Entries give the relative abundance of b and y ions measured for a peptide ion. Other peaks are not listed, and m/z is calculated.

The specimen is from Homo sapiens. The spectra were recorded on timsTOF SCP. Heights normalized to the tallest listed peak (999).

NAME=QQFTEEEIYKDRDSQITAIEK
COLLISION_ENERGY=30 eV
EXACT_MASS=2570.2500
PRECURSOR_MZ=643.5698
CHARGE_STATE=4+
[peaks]
389.239 : 525 <y3>
561.324 : 572 <y5>
580.817 : 999 <y10++>
638.331 : 508 <y11++>
674.408 : 312 <y6>
783.910 : 618 <y13++>
840.452 : 364 <y14++>
892.368 : 439 <b7>
969.494 : 439 <y16++>
1034.016 : 497 <y17++>
1092.016 : 716 <b18++>

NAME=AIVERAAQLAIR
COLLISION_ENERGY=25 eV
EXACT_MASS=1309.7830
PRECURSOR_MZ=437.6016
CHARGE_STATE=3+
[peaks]
284.197 : 654 <b3>
359.240 : 529 <y3>
449.783 : 497 <y8++>
472.324 : 319 <y4>
514.304 : 529 <y9++>
563.838 : 999 <y10++>
620.380 : 432 <y11++>
711.415 : 448 <b7>
742.457 : 572 <y7>
839.473 : 475 <b8>
952.557 : 346 <b9>

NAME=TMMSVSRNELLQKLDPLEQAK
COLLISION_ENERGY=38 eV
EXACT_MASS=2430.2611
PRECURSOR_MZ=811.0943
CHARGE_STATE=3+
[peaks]
451.168 : 952 <b4>
475.251 : 578 <y4>
521.301 : 796 <y9++>
641.872 : 687 <y11++>
685.388 : 617 <y6>
800.415 : 718 <y7>
816.434 : 976 <b14++>
873.948 : 757 <b15++>
913.499 : 999 <y8>
979.016 : 890 <b17++>
1149.539 : 500 <b10>